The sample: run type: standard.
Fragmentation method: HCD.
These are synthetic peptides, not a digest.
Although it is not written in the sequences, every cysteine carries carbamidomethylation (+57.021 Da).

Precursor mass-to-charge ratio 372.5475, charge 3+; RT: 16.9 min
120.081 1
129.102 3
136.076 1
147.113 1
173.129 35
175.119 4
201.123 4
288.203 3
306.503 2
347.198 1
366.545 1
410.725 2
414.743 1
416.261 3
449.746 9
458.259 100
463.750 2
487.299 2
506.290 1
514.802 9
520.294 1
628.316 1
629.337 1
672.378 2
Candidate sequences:
* SLSRANAQLR (99%)
PTMs: none
Calculated mass: 1114.6207 Da
Intensity explained: 91%
Neutral mass: 1114.621 Da
Residues whose order the peaks leave open: A5-N6
Annotated peaks: 175.119 y1, 288.203 y2, 416.261 y3, 487.299 y4, 672.378 y6, 414.743 y7^2, 458.259 y8^2, 514.802 y9^2, 201.123 b2, 629.337 b6, 449.746 y8-NH3^2, 506.290 y9-NH3^2, 173.129 a2, 366.545 p-H2O^3